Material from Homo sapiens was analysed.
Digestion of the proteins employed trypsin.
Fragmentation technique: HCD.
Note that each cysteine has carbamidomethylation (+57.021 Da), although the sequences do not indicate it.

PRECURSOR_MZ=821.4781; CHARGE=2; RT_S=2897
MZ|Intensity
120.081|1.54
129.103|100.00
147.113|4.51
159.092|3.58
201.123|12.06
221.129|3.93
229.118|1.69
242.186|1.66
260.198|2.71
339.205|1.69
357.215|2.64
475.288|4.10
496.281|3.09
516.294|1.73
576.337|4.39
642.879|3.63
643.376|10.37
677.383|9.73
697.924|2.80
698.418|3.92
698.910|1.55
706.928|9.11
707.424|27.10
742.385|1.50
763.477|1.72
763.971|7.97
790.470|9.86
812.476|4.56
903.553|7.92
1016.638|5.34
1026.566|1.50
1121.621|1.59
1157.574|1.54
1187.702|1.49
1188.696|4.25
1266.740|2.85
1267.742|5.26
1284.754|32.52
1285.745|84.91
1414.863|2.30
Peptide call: DIKPGN[Deamidated]LLLTTGGTLK - 95%
PTMs: deamidation on N6
Elemental formula: C73H128N18O24
Calculated mass: 1640.9349 Da
Error: +4.1 ppm
Explained intensity: 81%
Cleavages seen: 12 of 15
Taxon: Homo sapiens
Annotated peaks:
mz,ion
147.113,y1
260.198,y2
475.288,y5
576.337,y6
677.383,y7
790.470,y8
903.553,y9
1016.638,y10
1188.696,y12
1285.745,y13
643.376,y13++
707.424,y14++
763.971,y15++
229.118,b2
357.215,b3
129.103,y1-H2O
242.186,y2-H2O
1267.742,y13-H2O
698.418,y14-H2O++
698.910,y14-NH3++
339.205,b3-H2O
201.123,a2
812.476,precursor-H2O++
496.281,internal PGN[Deamidated]LL